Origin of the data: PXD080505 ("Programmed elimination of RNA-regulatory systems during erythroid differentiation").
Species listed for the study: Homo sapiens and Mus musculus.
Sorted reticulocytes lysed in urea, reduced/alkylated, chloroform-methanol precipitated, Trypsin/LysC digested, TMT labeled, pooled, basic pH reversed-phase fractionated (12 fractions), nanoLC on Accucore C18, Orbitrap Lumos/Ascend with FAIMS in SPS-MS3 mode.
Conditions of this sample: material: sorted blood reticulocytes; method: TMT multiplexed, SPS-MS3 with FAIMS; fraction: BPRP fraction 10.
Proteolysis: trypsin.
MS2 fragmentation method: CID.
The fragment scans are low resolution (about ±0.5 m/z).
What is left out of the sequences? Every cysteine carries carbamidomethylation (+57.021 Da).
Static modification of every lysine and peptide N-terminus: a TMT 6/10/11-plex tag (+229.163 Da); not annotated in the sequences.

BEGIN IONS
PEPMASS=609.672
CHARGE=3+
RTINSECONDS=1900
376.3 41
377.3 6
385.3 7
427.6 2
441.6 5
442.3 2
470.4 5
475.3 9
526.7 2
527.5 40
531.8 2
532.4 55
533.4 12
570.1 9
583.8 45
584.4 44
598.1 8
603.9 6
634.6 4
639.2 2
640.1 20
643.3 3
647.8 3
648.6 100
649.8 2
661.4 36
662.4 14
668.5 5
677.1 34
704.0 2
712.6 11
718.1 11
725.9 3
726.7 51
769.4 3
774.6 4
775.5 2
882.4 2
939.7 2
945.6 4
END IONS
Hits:
* SHAEDLGNLEGVK (near certain)
Formula: C73[13C]8H133N19[15N]2O26 | Theoretical neutral mass: 1825.9940 Da | Explained intensity: 79% | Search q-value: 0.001 | Taxon: Mus musculus | Order not shown by the fragments: S1-D5
Peak assignments: y1 at 376.3, y2 at 475.3, y3 at 532.4, y4 at 661.4, y5 at 774.6, y7 at 945.6, b5 at 769.4, b5(2+) at 385.3, b6 at 882.4, b7(2+) at 470.4, b8(2+) at 527.5, b9(2+) at 583.8, b10(2+) at 648.6, b11(2+) at 677.1, b12(2+) at 726.7, b10-NH3(2+) at 640.1, y1 M+1 at 377.3, y3 M+1 at 533.4, y4 M+1 at 662.4, y5 M+1 at 775.5